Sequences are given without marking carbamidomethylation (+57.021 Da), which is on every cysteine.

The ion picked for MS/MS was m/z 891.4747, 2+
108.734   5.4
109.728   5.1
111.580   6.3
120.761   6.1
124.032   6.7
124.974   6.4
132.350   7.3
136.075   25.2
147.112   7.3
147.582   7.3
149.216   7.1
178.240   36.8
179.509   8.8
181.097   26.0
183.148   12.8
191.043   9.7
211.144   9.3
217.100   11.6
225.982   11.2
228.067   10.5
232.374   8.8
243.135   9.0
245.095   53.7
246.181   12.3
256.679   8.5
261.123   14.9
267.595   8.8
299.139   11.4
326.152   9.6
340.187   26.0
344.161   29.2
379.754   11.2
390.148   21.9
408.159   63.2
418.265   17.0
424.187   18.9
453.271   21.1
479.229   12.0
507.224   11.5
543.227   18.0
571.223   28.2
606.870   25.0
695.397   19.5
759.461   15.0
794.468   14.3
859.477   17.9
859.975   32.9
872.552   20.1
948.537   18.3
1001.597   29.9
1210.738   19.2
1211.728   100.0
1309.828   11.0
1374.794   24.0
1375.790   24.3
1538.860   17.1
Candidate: M[Oxidation]PYYPIELLQ[Deamidated]VATVK (0.45); or M[Oxidation]PYYPLELLQ[Deamidated]VATVK (0.45)
I/L variants: identical fragment masses.
Precursor neutral mass: 1780.935 Da
Annotation for the leading candidate: 147.112: y1, 246.181: y2, 418.265: y4, 759.461: y7, 872.552: y8, 1001.597: y9, 1211.728: y11, 1374.794: y12, 245.095: b2, 408.159: b3, 571.223: b4, 181.097: b2-CH4SO, 344.161: b3-CH4SO, 390.148: b3-H2O, 507.224: b4-CH4SO, 217.100: a2, 543.227: a4, 859.477: p-CH4SO²⁺, 183.148: int PI-CO, 211.144: int PI, 243.135: int IE, 261.123: int PY, 340.187: int PIE, 424.187: int PYY, 453.271: int PIEL, 695.397: int PIELLQ[Deamidated], 136.075: imm. Y, 859.975: p-CH4SO²⁺+i, 1375.790: y12+i

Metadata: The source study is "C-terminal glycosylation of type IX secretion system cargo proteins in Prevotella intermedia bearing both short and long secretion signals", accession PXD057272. Organism: Prevotella intermedia ATCC 25611 = DSM 20706. Experimental condition: strain: ATCC 25611; medium: brain-heart infusion and tryptic soy broth with hemin, vitamin K and cysteine; time: 24 h growth. Digestion protease: trypsin. Instrument = Orbitrap Fusion Lumos; fragmentation = HCD.